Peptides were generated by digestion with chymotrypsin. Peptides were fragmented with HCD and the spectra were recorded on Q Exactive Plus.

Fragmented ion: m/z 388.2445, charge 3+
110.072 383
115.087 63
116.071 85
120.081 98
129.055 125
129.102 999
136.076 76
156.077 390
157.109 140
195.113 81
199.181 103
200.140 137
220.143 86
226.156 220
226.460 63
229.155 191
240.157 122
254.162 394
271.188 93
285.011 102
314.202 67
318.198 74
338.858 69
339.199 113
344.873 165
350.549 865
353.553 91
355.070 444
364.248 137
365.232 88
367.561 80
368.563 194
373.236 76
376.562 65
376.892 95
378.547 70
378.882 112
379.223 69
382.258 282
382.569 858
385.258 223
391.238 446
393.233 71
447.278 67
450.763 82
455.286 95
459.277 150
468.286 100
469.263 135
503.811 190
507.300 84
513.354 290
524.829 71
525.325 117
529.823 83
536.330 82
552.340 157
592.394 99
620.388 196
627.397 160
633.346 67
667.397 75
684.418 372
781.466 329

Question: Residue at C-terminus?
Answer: Leucine or isoleucine (L/I).

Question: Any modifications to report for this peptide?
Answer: No, nothing to report.

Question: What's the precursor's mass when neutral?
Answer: Result 1161.712 Da; calc: (m/z − 1.00728) × 3.

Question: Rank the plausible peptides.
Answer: RPKPGNKRPL
Assignment confidence: 0.99

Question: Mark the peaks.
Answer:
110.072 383 unassigned
115.087 63 unassigned
116.071 85 unassigned
120.081 98 unassigned
129.055 125 unassigned
129.102 999 unassigned
136.076 76 unassigned
156.077 390 unassigned
157.109 140 unassigned
195.113 81 unassigned
199.181 103 unassigned
200.140 137 unassigned
220.143 86 unassigned
226.156 220 int(PK)
226.460 63 unassigned
229.155 191 y2
240.157 122 b4²⁺
254.162 394 b2
271.188 93 unassigned
285.011 102 unassigned
314.202 67 y5²⁺
318.198 74 unassigned
338.858 69 unassigned
339.199 113 unassigned
344.873 165 unassigned
350.549 865 unassigned
353.553 91 unassigned
355.070 444 unassigned
364.248 137 b3-H2O
365.232 88 b3-NH3
367.561 80 unassigned
368.563 194 unassigned
373.236 76 unassigned
376.562 65 unassigned
376.892 95 unassigned
378.547 70 unassigned
378.882 112 unassigned
379.223 69 unassigned
382.258 282 b3
382.569 858 parent-NH3³⁺
385.258 223 y3
391.238 446 y7²⁺
393.233 71 unassigned
447.278 67 unassigned
450.763 82 unassigned
455.286 95 y8²⁺
459.277 150 b8-NH3²⁺
468.286 100 unassigned
469.263 135 unassigned
503.811 190 y9²⁺
507.300 84 unassigned
513.354 290 y4
524.829 71 unassigned
525.325 117 unassigned
529.823 83 unassigned
536.330 82 b5
552.340 157 unassigned
592.394 99 unassigned
620.388 196 unassigned
627.397 160 y5
633.346 67 b6-NH3
667.397 75 y6-NH3
684.418 372 y6
781.466 329 y7

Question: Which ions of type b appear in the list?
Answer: b2, b3, b4 and b5.

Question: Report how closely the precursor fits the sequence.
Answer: The error is +1.9 ppm relative to the theoretical m/z of 388.2438.

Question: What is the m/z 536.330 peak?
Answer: The m/z 536.330 peak is b5, meaning the first 5 residues (RPKPG), charge 1+.